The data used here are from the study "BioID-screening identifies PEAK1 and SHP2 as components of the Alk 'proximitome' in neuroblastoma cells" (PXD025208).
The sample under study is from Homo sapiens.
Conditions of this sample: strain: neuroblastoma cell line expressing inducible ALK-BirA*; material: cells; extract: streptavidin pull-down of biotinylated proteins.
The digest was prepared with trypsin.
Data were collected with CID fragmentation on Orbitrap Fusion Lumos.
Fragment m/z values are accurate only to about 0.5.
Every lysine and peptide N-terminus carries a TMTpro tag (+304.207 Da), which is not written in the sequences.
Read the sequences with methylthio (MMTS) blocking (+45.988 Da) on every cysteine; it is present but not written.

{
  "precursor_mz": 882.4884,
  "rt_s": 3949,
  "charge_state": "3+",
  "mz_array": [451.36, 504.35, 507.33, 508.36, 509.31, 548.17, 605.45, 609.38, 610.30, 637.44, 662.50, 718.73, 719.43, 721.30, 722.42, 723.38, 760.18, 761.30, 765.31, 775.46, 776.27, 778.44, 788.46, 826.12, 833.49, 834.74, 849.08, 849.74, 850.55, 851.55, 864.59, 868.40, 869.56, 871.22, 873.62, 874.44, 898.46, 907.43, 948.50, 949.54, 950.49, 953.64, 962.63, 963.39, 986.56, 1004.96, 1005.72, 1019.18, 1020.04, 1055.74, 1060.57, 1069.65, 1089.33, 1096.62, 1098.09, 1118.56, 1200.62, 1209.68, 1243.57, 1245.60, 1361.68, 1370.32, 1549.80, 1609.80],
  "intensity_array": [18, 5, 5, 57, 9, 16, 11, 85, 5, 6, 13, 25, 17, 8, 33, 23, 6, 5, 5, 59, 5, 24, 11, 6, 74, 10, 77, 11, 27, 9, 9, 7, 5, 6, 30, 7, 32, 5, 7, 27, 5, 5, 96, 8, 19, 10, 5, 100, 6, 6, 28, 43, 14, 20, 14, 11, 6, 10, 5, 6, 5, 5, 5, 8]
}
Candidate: EHLGHESDNLLFVQITGK
Estimated confidence: confident
Calculated mass: 2644.4470 Da; Error: -1.4 ppm; Matched intensity: 72%; Cleavages seen: 9 of 17; Source protein: Anamorsin (CIAPIN1, Q6FI81); Residues: 145-162; Taxon: Homo sapiens; Residues the ladder does not order: E1-E6, S7-N9
Fragment ions:
1019.18	b15²⁺
962.63	b14²⁺
609.38	y3
849.08	b12²⁺
833.49	y5-NH3
775.46	b11²⁺
508.36	y2
1069.65	b16²⁺
722.42	y4
898.46	b13²⁺
1060.57	b16-H2O²⁺
850.55	y5
949.54	y6
718.73	b10²⁺ or y10²⁺
1096.62	y7
451.36	y1
1089.33	b17-H2O²⁺
662.50	b9²⁺
605.45	b8²⁺ or y8²⁺
1209.68	y8 or b8
851.55	y5 M+1
509.31	y2 M+1
504.35	b6²⁺
1549.80	b11
610.30	y3 M+1
950.49	y6 M+1